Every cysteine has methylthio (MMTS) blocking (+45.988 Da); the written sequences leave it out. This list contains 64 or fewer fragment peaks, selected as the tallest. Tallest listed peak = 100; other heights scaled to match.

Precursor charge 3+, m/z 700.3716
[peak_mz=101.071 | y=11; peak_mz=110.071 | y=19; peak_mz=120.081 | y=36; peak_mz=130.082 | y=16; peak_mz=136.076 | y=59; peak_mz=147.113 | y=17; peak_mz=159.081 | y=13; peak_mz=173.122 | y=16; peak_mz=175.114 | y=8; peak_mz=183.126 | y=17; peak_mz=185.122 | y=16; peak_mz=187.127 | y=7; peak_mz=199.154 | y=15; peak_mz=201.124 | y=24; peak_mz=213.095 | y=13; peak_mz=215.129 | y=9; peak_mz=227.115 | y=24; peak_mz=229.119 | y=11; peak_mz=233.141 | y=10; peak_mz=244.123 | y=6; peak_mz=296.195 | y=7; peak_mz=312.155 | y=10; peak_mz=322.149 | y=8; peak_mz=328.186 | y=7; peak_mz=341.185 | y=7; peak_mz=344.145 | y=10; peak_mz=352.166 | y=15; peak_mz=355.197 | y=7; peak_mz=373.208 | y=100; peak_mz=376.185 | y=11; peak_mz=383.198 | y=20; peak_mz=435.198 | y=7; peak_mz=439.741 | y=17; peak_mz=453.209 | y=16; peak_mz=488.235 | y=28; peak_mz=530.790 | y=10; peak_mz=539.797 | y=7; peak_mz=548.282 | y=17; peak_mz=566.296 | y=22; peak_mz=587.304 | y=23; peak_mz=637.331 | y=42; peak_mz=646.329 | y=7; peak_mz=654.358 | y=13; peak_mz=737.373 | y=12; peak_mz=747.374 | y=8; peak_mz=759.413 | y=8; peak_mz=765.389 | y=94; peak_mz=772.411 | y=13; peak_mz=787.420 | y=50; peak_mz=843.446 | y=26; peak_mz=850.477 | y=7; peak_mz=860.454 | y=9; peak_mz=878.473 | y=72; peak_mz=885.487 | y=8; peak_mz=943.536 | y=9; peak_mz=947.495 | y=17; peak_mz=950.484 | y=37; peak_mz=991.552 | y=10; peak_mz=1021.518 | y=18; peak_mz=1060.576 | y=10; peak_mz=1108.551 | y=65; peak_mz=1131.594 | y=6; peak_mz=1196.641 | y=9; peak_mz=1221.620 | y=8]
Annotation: y3 at 373.208, b7 at 765.389, b8 at 878.473, y10 at 1108.551, Y immonium at 136.076, y7 at 787.420, b6 at 637.331, y8 at 950.484, y4 at 488.235, int(IS) at 201.124, y5 at 587.304, b5 at 566.296, b7(2+) at 383.198, H immonium at 110.071, y9 at 1021.518, b8(2+) at 439.741, b5-H2O at 548.282, y1 at 147.113, b4 at 453.209, b3 at 352.166, Q immonium at 101.071, b10-H2O at 1060.576, int(VDP) at 312.155, b10-H2O(2+) at 530.790, b9 at 991.552, b7-H2O at 747.374, a8 at 850.477, int(LVD) at 328.186, b4-H2O at 435.198, y3-H2O at 355.197, b10(2+) at 539.797
Possible sequences:
1. DVHTLAQLISAYSLVDPEK, near certain
PTMs: none | Elemental formula: C94H151N23O31 | Calculated monoisotopic mass: 2098.0946 Da | Share of listed intensity explained: 68% | Backbone bonds with an ion: 14 of 18 | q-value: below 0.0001 | Observed mass: 2098.093 Da | Residues the ladder does not order: D1-H3, S13-L14, P17-E18

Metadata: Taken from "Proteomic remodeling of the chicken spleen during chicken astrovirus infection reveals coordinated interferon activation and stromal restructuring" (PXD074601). The sample analysed here came from Gallus gallus. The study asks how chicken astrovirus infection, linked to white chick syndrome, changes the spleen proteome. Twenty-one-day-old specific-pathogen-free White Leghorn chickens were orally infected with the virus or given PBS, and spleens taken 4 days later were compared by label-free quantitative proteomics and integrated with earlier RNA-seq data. Experimental condition: strain: specific-pathogen-free White Leghorn; material: spleen; time: 4 days post-infection. Enzymatic digestion was performed using trypsin. Instrument of acquisition: Q Exactive.